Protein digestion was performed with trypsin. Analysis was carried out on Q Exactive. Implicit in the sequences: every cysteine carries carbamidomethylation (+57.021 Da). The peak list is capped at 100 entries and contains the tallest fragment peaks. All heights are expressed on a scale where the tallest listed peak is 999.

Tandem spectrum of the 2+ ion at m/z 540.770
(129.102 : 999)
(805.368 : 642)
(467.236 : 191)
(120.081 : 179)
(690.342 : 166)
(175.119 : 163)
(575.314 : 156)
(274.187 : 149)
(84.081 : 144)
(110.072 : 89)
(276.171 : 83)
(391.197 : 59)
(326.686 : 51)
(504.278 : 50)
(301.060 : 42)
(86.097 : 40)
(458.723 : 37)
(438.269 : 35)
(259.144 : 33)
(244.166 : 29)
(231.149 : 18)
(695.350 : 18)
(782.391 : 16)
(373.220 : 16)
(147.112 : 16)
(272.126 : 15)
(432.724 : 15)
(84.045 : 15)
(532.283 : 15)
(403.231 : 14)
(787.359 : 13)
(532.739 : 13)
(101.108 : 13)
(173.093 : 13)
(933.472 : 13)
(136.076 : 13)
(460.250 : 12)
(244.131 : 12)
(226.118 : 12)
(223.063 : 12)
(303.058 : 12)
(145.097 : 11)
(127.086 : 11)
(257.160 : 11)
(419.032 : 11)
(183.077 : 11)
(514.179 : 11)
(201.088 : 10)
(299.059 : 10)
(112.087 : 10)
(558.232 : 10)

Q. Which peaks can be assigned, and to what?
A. {"y1": 175.119, "y2": 274.187, "y3": 403.231, "y4": 504.278, "y5": 575.314, "y6": 690.342, "y7": 805.368, "y8": 933.472, "y8(2+)": 467.236, "b2": 276.171, "b3": 391.197, "y2-NH3": 257.160, "y4-NH3(2+)": 244.131, "y7-H2O": 787.359, "y8-NH3(2+)": 458.723, "b2-NH3": 259.144, "int(AT-CO)": 145.097, "int(AT)": 173.093, "imm(E-H2O)": 84.045, "imm(K-NH3)": 84.081, "imm(K)": 101.108, "imm(R-NH3)": 112.087, "imm(F)": 120.081}

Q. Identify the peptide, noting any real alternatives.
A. FKDDATEVR, probability 0.99

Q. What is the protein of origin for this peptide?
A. Translation initiation factor IF-2 (infB, Q0RDS4), residues 981 to 989.

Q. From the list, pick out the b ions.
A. b2 and b3.

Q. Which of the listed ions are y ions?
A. y1, y2, y3, y4, y5, y6, y7 and y8.

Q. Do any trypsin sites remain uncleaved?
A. It contains 1, located after K2.